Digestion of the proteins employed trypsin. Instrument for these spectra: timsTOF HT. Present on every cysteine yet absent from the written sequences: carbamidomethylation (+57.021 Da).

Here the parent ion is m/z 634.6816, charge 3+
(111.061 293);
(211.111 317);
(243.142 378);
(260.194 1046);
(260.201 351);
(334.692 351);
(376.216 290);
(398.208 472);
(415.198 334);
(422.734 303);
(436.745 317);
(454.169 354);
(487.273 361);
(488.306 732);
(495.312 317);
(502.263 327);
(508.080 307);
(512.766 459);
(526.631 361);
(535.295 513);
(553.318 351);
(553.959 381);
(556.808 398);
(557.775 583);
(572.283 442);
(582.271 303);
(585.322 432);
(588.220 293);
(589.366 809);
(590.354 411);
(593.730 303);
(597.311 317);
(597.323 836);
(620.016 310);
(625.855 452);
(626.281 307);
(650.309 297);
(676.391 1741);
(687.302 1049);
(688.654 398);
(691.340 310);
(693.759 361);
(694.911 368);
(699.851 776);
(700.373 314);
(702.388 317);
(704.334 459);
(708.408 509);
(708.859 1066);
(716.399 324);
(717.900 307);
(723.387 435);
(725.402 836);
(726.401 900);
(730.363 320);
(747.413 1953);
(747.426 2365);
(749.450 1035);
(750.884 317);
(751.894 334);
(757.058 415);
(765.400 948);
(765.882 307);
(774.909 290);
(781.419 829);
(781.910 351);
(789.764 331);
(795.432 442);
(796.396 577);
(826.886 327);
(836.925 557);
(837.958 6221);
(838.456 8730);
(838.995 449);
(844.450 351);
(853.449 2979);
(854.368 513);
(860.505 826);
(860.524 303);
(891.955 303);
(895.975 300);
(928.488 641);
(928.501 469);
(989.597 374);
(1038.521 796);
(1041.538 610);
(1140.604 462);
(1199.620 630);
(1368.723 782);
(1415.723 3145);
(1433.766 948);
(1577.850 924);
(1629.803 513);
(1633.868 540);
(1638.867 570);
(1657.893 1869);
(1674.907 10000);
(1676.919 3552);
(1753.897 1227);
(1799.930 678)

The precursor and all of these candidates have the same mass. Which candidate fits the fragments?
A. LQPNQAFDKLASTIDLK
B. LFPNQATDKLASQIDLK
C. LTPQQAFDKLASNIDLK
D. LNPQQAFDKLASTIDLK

Final answer: D, LNPQQAFDKLASTIDLK.

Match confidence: 99%
Assigned peaks: 211.111 = b2-17 | 260.194 = y2 | 488.306 = y4 | 512.766 = b9-18(2+) | 572.283 = internal PQQAF | 589.366 = y5 | 625.855 = y11(2+) | 676.391 = y6 | 716.399 = y13-18(2+) | 725.402 = y13(2+) | 747.426 = y7 | 837.958 = y15(2+) | 838.456 = y15(2+) iso1 | 860.505 = y8 | 1577.850 = y14 | 1657.893 = y15-17 | 1674.907 = y15